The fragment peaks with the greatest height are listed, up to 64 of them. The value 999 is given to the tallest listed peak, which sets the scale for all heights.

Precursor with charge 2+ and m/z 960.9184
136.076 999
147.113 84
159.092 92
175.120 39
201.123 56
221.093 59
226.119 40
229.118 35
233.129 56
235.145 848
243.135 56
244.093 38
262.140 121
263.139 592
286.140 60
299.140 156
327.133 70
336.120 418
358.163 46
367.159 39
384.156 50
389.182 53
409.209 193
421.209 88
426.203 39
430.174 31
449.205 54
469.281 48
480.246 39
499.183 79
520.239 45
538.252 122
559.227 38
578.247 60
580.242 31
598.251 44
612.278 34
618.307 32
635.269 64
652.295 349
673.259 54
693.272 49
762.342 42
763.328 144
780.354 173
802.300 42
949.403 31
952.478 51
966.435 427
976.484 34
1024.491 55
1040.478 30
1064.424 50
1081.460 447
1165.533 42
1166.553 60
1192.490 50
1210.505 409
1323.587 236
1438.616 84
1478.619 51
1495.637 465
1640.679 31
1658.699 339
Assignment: VYYGDLEDWQNEFDK [99%]
Monoisotopic mass: 1919.8214 Da | Bond coverage: 13 of 14 | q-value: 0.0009
Assignments: 136.076 [immonium Y], 147.113 [y1], 159.092 [immonium W], 201.123 [internal DL-28], 221.093 [internal YG], 229.118 [internal DL], 235.145 [a2], 243.135 [internal LE], 244.093 [internal NE], 262.140 [y2], 263.139 [b2], 286.140 [internal GDL], 299.140 [internal YY-28], 327.133 [internal YY], 336.120 [internal YGD], 358.163 [internal DLE], 384.156 [internal YYG], 409.209 [y3], 426.203 [b3], 430.174 [internal DWQ], 449.205 [internal YGDL], 499.183 [internal YYGD], 520.239 [y4-18], 538.252 [y4], 580.242 [b5-18], 598.251 [b5], 635.269 [y5-17], 652.295 [y5], 762.342 [y6-18], 763.328 [y6-17], 780.354 [y6], 949.403 [y7-17], 966.435 [y7], 1081.460 [y8], 1192.490 [y9-18], 1210.505 [y9], 1323.587 [y10], 1438.616 [y11], 1478.619 [y12-17], 1495.637 [y12], 1640.679 [y13-18], 1658.699 [y13]

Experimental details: Sample: Sordaria macrospora. Experimental condition: material: mycelium; medium: Sordaria Westergaard's medium with 50 nM biotin and 40 mg/L arginine; time: 4 days growth; treatment: biotin boost 10 µM, 30 min; extract: biotin affinity purification (Strep-Tactin). Proteins were digested with trypsin. Run on Q Exactive HF. Multiply charged fragments may be listed at their singly charged m/z, since the data were charge-deconvoluted.